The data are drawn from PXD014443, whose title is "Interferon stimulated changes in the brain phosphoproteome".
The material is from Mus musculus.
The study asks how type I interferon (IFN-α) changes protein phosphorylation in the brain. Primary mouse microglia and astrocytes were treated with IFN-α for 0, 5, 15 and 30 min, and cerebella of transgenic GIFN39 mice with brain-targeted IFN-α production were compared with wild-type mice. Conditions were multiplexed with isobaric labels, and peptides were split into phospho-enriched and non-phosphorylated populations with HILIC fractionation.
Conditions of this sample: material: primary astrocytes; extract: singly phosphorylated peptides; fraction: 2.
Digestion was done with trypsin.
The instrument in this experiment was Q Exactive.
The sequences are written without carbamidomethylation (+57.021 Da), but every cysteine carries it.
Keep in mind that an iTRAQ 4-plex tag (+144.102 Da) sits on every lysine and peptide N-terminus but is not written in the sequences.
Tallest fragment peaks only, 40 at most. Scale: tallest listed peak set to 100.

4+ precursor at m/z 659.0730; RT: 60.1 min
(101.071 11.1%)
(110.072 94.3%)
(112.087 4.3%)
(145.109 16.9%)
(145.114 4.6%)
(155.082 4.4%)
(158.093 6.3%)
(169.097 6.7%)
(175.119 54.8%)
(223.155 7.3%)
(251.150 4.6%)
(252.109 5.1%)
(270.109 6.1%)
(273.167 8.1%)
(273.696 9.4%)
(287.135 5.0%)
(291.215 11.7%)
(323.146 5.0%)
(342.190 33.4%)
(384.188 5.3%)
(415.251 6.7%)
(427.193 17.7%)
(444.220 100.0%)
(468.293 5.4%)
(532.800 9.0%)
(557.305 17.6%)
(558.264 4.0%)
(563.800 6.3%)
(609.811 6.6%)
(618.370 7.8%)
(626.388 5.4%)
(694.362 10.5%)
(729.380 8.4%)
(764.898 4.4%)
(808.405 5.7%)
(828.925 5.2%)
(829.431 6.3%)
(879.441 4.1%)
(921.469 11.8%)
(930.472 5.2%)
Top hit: QS(+79.97)PALQHRPMGQAQANHIPGDR [0.90]
Theoretical neutral mass: 2632.2564 Da
Error: +2.5 ppm
Share of listed intensity explained: 83%
Protein match: Membrane-associated guanylate kinase, WW and PDZ domain-containing protein 3 (Magi3, Q9EQJ9)
Protein positions: 953-974
Protein's organism: Mus musculus
Order not shown by the fragments: S2-Q14, P19-D21
Annotated peaks: 175.119 is y1, 444.220 is y4, 557.305 is y5, 694.362 is y6, 808.405 is y7, 879.441 is y8, 273.167 is b1, 158.093 is y1-NH3, 427.193 is y4-NH3, 342.190 is b2-H3PO4, 729.380 is b12-H3PO4++, 764.898 is b13-H3PO4++, 828.925 is b14-H3PO4++, 921.469 is b16-H3PO4++, 155.082 is internal-PG, 169.097 is internal-PA, 223.155 is internal-HI-CO, 251.150 is internal-HI, 252.109 is internal-NH, 270.109 is internal-PGD, 323.146 is internal-ANH, 101.071 is Imm-Q, 110.072 is Imm-H, 112.087 is Imm-R-NH3, 145.109 is cleaved tag, 829.431 is b14-H3PO4++ isotope